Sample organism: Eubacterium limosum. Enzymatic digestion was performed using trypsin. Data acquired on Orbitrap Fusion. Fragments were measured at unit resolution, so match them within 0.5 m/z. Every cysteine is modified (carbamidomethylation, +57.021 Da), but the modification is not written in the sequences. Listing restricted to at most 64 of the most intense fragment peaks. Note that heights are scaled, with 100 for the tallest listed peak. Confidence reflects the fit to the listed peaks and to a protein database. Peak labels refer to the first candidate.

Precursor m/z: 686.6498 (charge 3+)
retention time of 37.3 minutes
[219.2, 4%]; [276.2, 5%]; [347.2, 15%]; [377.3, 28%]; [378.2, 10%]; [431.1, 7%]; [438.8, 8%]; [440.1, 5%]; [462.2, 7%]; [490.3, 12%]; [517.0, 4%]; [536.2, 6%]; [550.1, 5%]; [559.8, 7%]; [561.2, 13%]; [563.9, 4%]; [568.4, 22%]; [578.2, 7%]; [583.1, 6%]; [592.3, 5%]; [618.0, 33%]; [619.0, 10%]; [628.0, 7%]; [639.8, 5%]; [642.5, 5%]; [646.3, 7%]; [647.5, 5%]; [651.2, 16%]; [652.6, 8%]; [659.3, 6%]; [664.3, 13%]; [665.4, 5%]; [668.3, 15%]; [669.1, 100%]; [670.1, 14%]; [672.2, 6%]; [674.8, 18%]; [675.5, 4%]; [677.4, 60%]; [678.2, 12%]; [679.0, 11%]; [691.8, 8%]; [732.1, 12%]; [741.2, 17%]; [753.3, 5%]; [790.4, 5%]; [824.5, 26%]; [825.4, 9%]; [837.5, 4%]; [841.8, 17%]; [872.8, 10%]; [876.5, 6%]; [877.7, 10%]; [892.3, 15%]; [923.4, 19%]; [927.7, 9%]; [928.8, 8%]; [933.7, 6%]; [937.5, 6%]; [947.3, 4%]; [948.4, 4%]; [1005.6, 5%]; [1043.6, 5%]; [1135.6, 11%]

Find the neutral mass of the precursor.
The calculation (m/z − 1.00728) × 3 returns 2056.928 Da.

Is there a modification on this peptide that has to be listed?
Modifications to report: none.

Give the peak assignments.
m/z 276.2: y2
m/z 377.3: y3
m/z 378.2: y3 isotope
m/z 431.1: b4
m/z 438.8: y7++
m/z 490.3: y4
m/z 561.2: y5 or b5-NH3
m/z 568.4: y10++
m/z 578.2: b5
m/z 618.0: y11++
m/z 659.3: b6-H2O
m/z 677.4: b6
m/z 678.2: b6 isotope
m/z 732.1: y13-H2O++
m/z 741.2: y13++
m/z 824.5: b7
m/z 825.4: b7 isotope
m/z 841.8: b15++
m/z 876.5: y7
m/z 892.3: b16++
m/z 923.4: b8
m/z 927.7: y16-H2O++
m/z 1135.6: y10

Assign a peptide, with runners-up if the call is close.
ADEDFVFVDSGWEALTEK
Confidence in the match: almost certain, 99%
Other candidates: none

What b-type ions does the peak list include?
b4, b5, b6, b7, b8, b15 and b16.